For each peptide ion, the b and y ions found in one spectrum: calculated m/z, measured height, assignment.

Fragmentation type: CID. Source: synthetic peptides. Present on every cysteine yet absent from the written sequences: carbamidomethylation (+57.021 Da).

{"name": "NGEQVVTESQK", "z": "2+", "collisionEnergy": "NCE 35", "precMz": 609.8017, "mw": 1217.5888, "data": [[275.171, 1, "y2"], [301.114, 19, "b3"], [362.203, 20, "y3"], [429.173, 10, "b4"], [459.748, 2, "y8^2+"], [491.246, 20, "y4"], [524.269, 3, "y9^2+"], [528.241, 28, "b5"], [552.780, 7, "y10^2+"], [592.294, 100, "y5"], [627.310, 18, "b6"], [691.362, 74, "y6"], [728.357, 7, "b7"], [790.430, 37, "y7"], [857.400, 9, "b8"], [918.489, 41, "y8"], [944.432, 1, "b9"], [1047.532, 4, "y9"], [1072.491, 5, "b10"]]}

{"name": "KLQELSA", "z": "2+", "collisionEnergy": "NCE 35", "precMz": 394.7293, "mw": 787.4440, "data": [[177.087, 52, "y2"], [242.186, 8, "b2"], [290.171, 12, "y3"], [306.689, 4, "b5^2+"], [350.205, 30, "b6^2+"], [370.245, 58, "b3"], [419.214, 60, "y4"], [499.287, 20, "b4"], [547.272, 14, "y5"], [612.372, 100, "b5"], [699.404, 82, "b6"]]}

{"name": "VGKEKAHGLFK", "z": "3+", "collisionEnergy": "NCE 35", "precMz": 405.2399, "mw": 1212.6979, "data": [[143.100, 1, "b3^2+"], [147.113, 5, "y1"], [157.097, 2, "b2"], [271.668, 1, "b5^2+"], [285.192, 1, "b3"], [294.181, 3, "y2"], [301.176, 10, "y5^2+"], [307.187, 2, "b6^2+"], [336.695, 4, "y6^2+"], [375.716, 16, "b7^2+"], [414.235, 4, "b4"], [460.769, 9, "b9^2+"], [464.287, 14, "y4"], [465.264, 13, "y8^2+"], [529.311, 16, "y9^2+"], [534.303, 29, "b10^2+"], [542.330, 4, "b5"], [557.822, 100, "y10^2+"], [601.346, 4, "y5"], [613.367, 1, "b6"], [672.383, 4, "y6"], [929.520, 1, "y8"]]}

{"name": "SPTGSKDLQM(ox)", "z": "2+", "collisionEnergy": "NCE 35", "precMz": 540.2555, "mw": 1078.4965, "data": [[166.053, 25, "y1"], [185.092, 4, "b2"], [294.112, 8, "y2"], [393.703, 17, "b8^2+"], [430.193, 8, "b5"], [448.213, 21, "y8^2+"], [457.733, 100, "b9^2+"], [496.740, 12, "y9^2+"], [522.223, 46, "y4"], [558.288, 4, "b6"], [650.318, 8, "y5"], [673.315, 4, "b7"], [737.350, 4, "y6"], [786.399, 17, "b8"], [794.371, 12, "y7"], [895.419, 12, "y8"], [914.458, 67, "b9"]]}

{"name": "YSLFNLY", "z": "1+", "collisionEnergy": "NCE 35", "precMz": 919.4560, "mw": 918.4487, "data": [[364.187, 2, "b3"], [409.208, 3, "y3"], [511.255, 5, "b4"], [556.277, 7, "y4"], [625.298, 17, "b5"], [669.361, 6, "y5"], [738.382, 100, "b6"], [756.393, 1, "y6"]]}

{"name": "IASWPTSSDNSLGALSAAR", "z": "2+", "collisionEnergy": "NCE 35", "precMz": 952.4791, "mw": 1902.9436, "data": [[317.193, 2, "y3"], [404.225, 11, "y4"], [458.240, 4, "b4"], [517.309, 10, "y5"], [537.781, 1, "y11^2+"], [555.293, 1, "b5"], [588.346, 5, "y6"], [645.368, 20, "y7"], [656.340, 1, "b6"], [723.863, 85, "y15^2+"], [743.372, 1, "b7"], [758.452, 7, "y8"], [816.902, 36, "y16^2+"], [830.404, 3, "b8"], [845.484, 8, "y9"], [860.418, 19, "y17^2+"], [895.937, 4, "y18^2+"], [945.431, 2, "b9"], [959.527, 8, "y10"], [1059.474, 2, "b10"], [1074.554, 8, "y11"], [1146.506, 2, "b11"], [1161.586, 16, "y12"], [1248.618, 12, "y13"], [1259.590, 5, "b12"], [1316.612, 3, "b13"], [1349.666, 7, "y14"], [1387.649, 2, "b14"], [1446.718, 100, "y15"], [1500.733, 4, "b15"], [1729.839, 2, "b18"]]}

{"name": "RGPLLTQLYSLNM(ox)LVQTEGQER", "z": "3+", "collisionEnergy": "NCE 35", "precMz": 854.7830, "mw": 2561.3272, "data": [[304.162, 9, "y2"], [360.170, 2, "y6^2+"], [424.267, 5, "b4"], [432.220, 8, "y3"], [440.274, 3, "b8^2+"], [473.733, 3, "y8^2+"], [489.242, 53, "y4"], [521.806, 4, "b9^2+"], [530.275, 3, "y9^2+"], [537.351, 5, "b5"], [565.322, 5, "b10^2+"], [603.793, 5, "y10^2+"], [618.284, 35, "y5"], [621.864, 3, "b11^2+"], [638.398, 5, "b6"], [660.814, 6, "y11^2+"], [678.885, 5, "b12^2+"], [717.356, 7, "y12^2+"], [719.332, 61, "y6"], [752.403, 43, "b13^2+"], [760.872, 10, "y13^2+"], [766.457, 10, "b7"], [808.945, 77, "b14^2+"], [842.404, 7, "y14^2+"], [847.390, 27, "y7"], [858.479, 4, "b15^2+"], [879.541, 8, "b8"], [898.946, 2, "y15^2+"], [922.509, 84, "b16^2+"], [946.459, 38, "y8"], [962.975, 3, "y16^2+"], [973.032, 52, "b17^2+"], [1013.499, 4, "y17^2+"], [1037.554, 100, "b18^2+"], [1042.604, 24, "b9"], [1059.543, 18, "y9"], [1066.064, 11, "b19^2+"], [1070.041, 3, "y18^2+"], [1126.583, 1, "y19^2+"], [1129.636, 32, "b10"], [1175.110, 2, "y20^2+"], [1194.615, 47, "b21^2+"], [1203.620, 2, "y21^2+"], [1206.578, 7, "y10"], [1242.720, 11, "b11"], [1320.621, 9, "y11"], [1356.763, 5, "b12"], [1433.705, 2, "y12"], [1503.799, 3, "b13"], [1520.737, 3, "y13"], [1616.883, 2, "b14"], [1715.951, 4, "b15"]]}

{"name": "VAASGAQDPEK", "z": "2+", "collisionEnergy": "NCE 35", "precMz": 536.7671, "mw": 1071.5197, "data": [[171.113, 18, "b2"], [242.150, 19, "b3"], [276.155, 1, "y2"], [329.182, 16, "b4"], [372.680, 6, "y7^2+"], [373.208, 41, "y3"], [386.203, 11, "b5"], [416.196, 9, "y8^2+"], [451.714, 79, "y9^2+"], [457.241, 14, "b6"], [487.233, 12, "y10^2+"], [488.235, 35, "y4"], [585.299, 12, "b7"], [616.294, 30, "y5"], [687.331, 26, "y6"], [700.326, 32, "b8"], [744.352, 77, "y7"], [797.379, 3, "b9"], [831.384, 72, "y8"], [902.421, 100, "y9"], [926.421, 10, "b10"], [973.458, 13, "y10"]]}

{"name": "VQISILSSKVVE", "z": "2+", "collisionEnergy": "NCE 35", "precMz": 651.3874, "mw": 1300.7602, "data": [[228.134, 10, "b2"], [247.129, 27, "y2"], [341.218, 7, "b3"], [346.197, 3, "y3"], [428.250, 4, "b4"], [474.292, 9, "y4"], [478.792, 8, "b9^2+"], [528.327, 46, "b10^2+"], [537.824, 6, "y10^2+"], [541.334, 16, "b5"], [561.324, 14, "y5"], [577.861, 74, "b11^2+"], [601.853, 10, "y11^2+"], [654.419, 2, "b6"], [741.451, 7, "b7"], [761.440, 39, "y7"], [828.483, 7, "b8"], [874.524, 8, "y8"], [956.578, 13, "b9"], [961.556, 18, "y9"], [1055.646, 100, "b10"], [1074.641, 22, "y10"], [1154.714, 39, "b11"]]}

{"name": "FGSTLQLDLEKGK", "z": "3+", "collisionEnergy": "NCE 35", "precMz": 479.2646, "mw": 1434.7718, "data": [[204.134, 1, "y2"], [205.097, 13, "b2"], [287.682, 4, "y5^2+"], [292.129, 2, "b3"], [332.229, 2, "y3"], [345.195, 3, "y6^2+"], [393.177, 2, "b4"], [401.737, 4, "y7^2+"], [461.272, 7, "y4"], [465.766, 7, "y8^2+"], [506.261, 2, "b5"], [522.308, 13, "y9^2+"], [572.832, 16, "y10^2+"], [574.356, 8, "y5"], [616.348, 90, "y11^2+"], [634.320, 4, "b6"], [645.340, 100, "b12^2+"], [689.383, 8, "y6"], [802.467, 5, "y7"], [862.430, 2, "b8"]]}

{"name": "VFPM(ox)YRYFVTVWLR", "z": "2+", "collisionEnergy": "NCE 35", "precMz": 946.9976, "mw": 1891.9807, "data": [[288.203, 6, "y2"], [474.282, 26, "y3"], [487.234, 3, "b7^2+"], [560.768, 6, "b8^2+"], [573.351, 23, "y4"], [610.302, 13, "b9^2+"], [620.353, 19, "y9^2+"], [654.296, 3, "b5"], [660.826, 10, "b10^2+"], [674.398, 45, "y5"], [701.885, 100, "y10^2+"], [710.360, 6, "b11^2+"], [773.467, 48, "y6"], [775.403, 16, "y11^2+"], [803.400, 74, "b12^2+"], [810.397, 23, "b6"], [823.929, 71, "y12^2+"], [859.942, 13, "b13^2+"], [897.463, 26, "y13^2+"], [920.535, 68, "y7"], [973.460, 13, "b7"], [1083.599, 77, "y8"], [1120.528, 16, "b8"], [1219.597, 26, "b9"], [1239.700, 6, "y9"], [1320.645, 16, "b10"], [1402.763, 10, "y10"], [1419.713, 55, "b11"], [1605.792, 16, "b12"], [1718.876, 39, "b13"]]}

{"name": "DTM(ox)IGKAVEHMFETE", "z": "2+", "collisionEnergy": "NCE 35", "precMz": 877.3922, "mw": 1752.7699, "data": [[249.108, 3, "y2"], [364.117, 22, "b3"], [378.151, 9, "y3"], [461.684, 1, "y7^2+"], [477.201, 9, "b4"], [525.219, 13, "y4"], [534.223, 12, "b5"], [549.766, 23, "b10^2+"], [615.286, 27, "b11^2+"], [639.295, 8, "y11^2+"], [656.260, 30, "y5"], [662.318, 6, "b6"], [688.820, 42, "b12^2+"], [695.837, 26, "y12^2+"], [733.355, 18, "b7"], [753.342, 100, "b13^2+"], [769.355, 21, "y13^2+"], [793.319, 61, "y6"], [803.866, 73, "b14^2+"], [819.879, 82, "y14^2+"], [832.423, 35, "b8"], [922.361, 30, "y7"], [961.466, 32, "b9"], [1021.430, 17, "y8"], [1092.467, 35, "y9"], [1098.525, 43, "b10"], [1220.562, 12, "y10"], [1229.565, 48, "b11"], [1277.583, 44, "y11"], [1376.634, 16, "b12"], [1390.667, 13, "y12"], [1505.676, 5, "b13"]]}

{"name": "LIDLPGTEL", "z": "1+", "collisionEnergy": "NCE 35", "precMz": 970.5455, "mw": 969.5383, "data": [[516.266, 100, "y5"], [552.339, 2, "b5"], [609.361, 2, "b6"], [629.350, 13, "y6"], [710.408, 8, "b7"], [744.377, 2, "y7"], [839.451, 28, "b8"], [857.461, 4, "y8"]]}

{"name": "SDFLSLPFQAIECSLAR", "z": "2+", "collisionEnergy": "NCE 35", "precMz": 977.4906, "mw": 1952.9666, "data": [[350.135, 2, "b3"], [446.272, 1, "y4"], [463.219, 2, "b4"], [550.251, 2, "b5"], [606.303, 8, "y5"], [646.327, 7, "y11^2+"], [663.335, 9, "b6"], [702.869, 3, "y12^2+"], [735.345, 11, "y6"], [746.385, 3, "y13^2+"], [802.927, 4, "y14^2+"], [848.429, 6, "y7"], [876.461, 5, "y15^2+"], [907.456, 2, "b8"], [919.467, 7, "y8"], [933.975, 3, "y16^2+"], [1035.515, 1, "b9"], [1047.525, 3, "y9"], [1106.552, 2, "b10"], [1194.594, 2, "y10"], [1219.636, 3, "b11"], [1291.646, 100, "y11"], [1348.678, 2, "b12"], [1404.730, 8, "y12"], [1491.762, 9, "y13"], [1708.825, 2, "b15"], [1779.862, 2, "b16"]]}